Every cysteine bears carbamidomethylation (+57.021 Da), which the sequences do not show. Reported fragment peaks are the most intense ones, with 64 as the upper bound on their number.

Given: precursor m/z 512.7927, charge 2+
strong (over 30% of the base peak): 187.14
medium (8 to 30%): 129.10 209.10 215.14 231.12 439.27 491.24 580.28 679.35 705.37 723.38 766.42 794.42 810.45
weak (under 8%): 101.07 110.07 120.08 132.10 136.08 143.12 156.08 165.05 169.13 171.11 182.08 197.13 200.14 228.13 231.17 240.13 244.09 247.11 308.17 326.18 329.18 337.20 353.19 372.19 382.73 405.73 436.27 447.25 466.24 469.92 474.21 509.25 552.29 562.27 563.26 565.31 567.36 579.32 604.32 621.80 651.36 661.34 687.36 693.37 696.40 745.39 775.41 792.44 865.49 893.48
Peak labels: 110.07 [imm(H)] | 132.10 [y1] | 143.12 [internal AV-CO] | 171.11 [internal AV] | 187.14 [a2] | 197.13 [b2-H2O] | 200.14 [internal LN-CO] | 209.10 [internal HA] | 215.14 [b2] | 228.13 [internal LN] | 231.17 [y2] | 244.09 [internal NE] | 308.17 [internal HAV] | 329.18 [b3] | 337.20 [internal KHA] | 353.19 [b6-H2O(2+)] | 372.19 [internal NEK] | 405.73 [y7(2+)] | 436.27 [internal KHAV] | 439.27 [y4] | 447.25 [b8(2+)] | 466.24 [internal EKHA] | 509.25 [internal NEKH] | 567.36 [y5] | 696.40 [y6] | 705.37 [b6-H2O] | 723.38 [b6] | 766.42 [a7] | 792.44 [y7-H2O] | 794.42 [b7] | 810.45 [y7] | 865.49 [a8] | 893.48 [b8]
Peptide call: TLNEKHAVL
Assignment confidence: confident
Modified residues: none
Chemical formula: C45H77N13O14
Mass error: -0.4 ppm
Intensity explained: 63%
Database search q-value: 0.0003
Taxon: Caenorhabditis elegans
Precursor neutral mass: 1023.571 Da

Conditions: organism=Caenorhabditis elegans. Sample details: strain: syp-4::ha(ie29); gfp::cosa-1(meIs8); genotype: HA-tagged SYP-4, GFP-tagged COSA-1; material: meiotic nuclei from germline; time: young adult (48 hours after L1); medium: peptone-enriched nematode growth medium with E. coli OP50; treatment: bait: anti-HA antibody (SYP-4::HA); extract: anti-HA immunoprecipitation, in-gel digestion. Protein cleavage by chymotrypsin.